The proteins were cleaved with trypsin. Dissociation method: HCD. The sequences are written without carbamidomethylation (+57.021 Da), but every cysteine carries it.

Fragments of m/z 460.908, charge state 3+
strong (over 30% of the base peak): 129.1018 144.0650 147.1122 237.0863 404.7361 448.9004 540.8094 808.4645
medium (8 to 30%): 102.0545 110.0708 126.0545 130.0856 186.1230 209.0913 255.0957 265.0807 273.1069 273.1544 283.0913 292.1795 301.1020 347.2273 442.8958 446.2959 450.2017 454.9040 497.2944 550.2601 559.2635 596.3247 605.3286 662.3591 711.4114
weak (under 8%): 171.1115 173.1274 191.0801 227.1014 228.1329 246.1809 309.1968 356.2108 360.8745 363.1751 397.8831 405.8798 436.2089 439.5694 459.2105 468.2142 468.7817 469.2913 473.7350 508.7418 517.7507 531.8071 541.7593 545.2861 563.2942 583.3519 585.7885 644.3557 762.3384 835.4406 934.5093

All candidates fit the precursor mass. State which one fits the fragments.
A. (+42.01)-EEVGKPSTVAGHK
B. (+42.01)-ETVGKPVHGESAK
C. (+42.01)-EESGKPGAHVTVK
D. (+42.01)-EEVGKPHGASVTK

Candidate C. Matched b and y fragment ions: 4 for A, 3 for B, 17 for C and 6 for D.

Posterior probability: 99%
Peak assignments:
- Imm-E, 102.05
- Imm-H, 110.07
- y1-H2O, 129.10
- y1-NH3, 130.09
- a1, 144.07
- y1, 147.11
- int(GK), 186.12
- y2, 246.18
- a2, 273.11
- int(SGK), 273.15
- b2-H2O, 283.09
- y5++, 292.18
- b2, 301.10
- y3, 347.23
- y7++, 356.21
- y11+++, 360.87
- int(PGAH), 363.18
- y8++, 404.74
- y4, 446.30
- precursor-H2O+++, 454.90
- b9-H2O++, 459.21
- b9++, 468.21
- y9++, 468.78
- y10++, 497.29
- b10-H2O++, 508.74
- b10++, 517.75
- y11-H2O++, 531.81
- y11++, 540.81
- b11-H2O++, 559.26
- int(PGAHVT), 563.29
- y5, 583.35
- y12-H2O++, 596.32
- y12++, 605.33
- y7, 711.41
- y8, 808.46